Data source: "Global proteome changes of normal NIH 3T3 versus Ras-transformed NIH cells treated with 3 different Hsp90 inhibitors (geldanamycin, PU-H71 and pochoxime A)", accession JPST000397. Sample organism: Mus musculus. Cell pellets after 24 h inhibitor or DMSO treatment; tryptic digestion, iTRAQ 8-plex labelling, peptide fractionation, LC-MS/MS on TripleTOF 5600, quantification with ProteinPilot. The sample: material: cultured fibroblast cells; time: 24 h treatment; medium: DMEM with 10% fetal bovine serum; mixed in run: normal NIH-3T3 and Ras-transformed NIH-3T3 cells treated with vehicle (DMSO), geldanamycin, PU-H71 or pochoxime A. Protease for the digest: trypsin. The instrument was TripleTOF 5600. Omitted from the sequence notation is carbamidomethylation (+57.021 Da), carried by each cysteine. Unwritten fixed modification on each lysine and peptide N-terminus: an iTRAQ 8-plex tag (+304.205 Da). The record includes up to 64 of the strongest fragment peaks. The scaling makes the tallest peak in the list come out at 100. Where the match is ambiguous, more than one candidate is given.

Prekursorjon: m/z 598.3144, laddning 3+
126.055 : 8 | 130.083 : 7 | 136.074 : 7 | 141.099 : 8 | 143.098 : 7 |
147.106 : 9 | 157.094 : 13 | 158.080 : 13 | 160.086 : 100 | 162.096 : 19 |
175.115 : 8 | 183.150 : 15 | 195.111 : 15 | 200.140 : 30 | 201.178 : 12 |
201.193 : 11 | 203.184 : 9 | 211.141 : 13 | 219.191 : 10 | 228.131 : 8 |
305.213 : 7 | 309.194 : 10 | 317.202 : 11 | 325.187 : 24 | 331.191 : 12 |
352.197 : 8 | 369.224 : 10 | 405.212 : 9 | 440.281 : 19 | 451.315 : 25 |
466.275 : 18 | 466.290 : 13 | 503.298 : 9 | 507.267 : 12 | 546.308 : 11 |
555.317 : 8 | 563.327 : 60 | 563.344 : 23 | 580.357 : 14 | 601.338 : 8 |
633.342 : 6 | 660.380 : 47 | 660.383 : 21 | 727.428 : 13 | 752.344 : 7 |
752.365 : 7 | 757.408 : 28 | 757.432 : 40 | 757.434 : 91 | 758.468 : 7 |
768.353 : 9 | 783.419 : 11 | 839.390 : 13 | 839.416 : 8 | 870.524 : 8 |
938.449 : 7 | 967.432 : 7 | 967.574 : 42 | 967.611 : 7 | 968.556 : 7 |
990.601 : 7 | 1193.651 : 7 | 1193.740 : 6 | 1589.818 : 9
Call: SDMNSQVFEK
Confidence: good, 90%
Modified residues: only the fixed ones
Monoisotopic mass: 1791.9287 Da
Intensity explained: 15%
Bonds covered: 7 of 9
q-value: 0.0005
Residues whose order the peaks leave open: S1-D2, M3-N4
Marked peaks:
ion	m/z
intact tag	305.21
y1	451.32
b2	507.27
y2-NH3	563.33
y2	580.36
y3	727.43
b4	752.37
b5	839.39
b6	967.43